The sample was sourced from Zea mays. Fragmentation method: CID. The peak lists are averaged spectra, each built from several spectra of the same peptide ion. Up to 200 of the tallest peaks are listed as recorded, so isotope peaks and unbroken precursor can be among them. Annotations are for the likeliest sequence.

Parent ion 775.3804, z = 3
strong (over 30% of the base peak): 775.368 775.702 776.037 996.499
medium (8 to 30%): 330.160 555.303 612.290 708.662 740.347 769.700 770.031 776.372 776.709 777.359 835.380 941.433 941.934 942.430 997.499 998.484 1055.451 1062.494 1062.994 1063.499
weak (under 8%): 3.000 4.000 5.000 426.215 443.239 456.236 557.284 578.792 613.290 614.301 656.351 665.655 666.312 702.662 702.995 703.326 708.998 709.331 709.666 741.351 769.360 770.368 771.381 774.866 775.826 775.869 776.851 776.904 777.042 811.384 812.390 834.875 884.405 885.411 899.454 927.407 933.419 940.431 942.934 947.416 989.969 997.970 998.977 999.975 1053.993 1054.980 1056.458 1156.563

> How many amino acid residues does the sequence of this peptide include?
Residue count: 19.

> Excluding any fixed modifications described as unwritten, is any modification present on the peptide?
Modifications to report: none.

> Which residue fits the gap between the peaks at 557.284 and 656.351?
Measured gap 99.067 versus residue mass 99.068: a match to valine (V).

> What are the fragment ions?
775.702 prec^3 isotope; 775.368 prec^3; 776.037 prec^3 2nd isotope; 776.372 prec^3 3rd isotope; 941.433 y15^2; 941.934 y15^2 isotope; 612.290 y4; 1062.994 y17^2 isotope; 1062.494 y17^2; 777.359 y12^2; 708.662 y17^3; 942.430 y15^2 2nd isotope; 330.160 b3; 769.700 prec-NH3^3; 835.380 y13^2 isotope; 740.347 y5; 770.031 prec-NH3^3 isotope; 1063.499 y17^2 2nd isotope; 1055.451 y8; 884.405 y14^2; 997.970 y16^2; 834.875 y13^2; 708.998 y17^3 isotope; 709.331 y17^3 2nd isotope; 613.290 y4 isotope; 942.934 y15^2 3rd isotope; 811.384 y6; 656.351 b6; 741.351 y5 isotope; 770.368 prec-NH3^3 2nd isotope; 614.301 y4 2nd isotope; 557.284 b5; 769.360 prec-H2O^3; 665.655 y16^3; 456.236 int(EINV); 443.239 b4; 426.215 y3; 578.792 b10^2; 1056.458 y8 isotope; 1156.563 b10; 812.390 y6 isotope; 709.666 y17^3 3rd isotope; 771.381 b7

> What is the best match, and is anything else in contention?
SLEINVDKQELEDAQWHNR
Assignment confidence: high
Lower-ranked matches: none found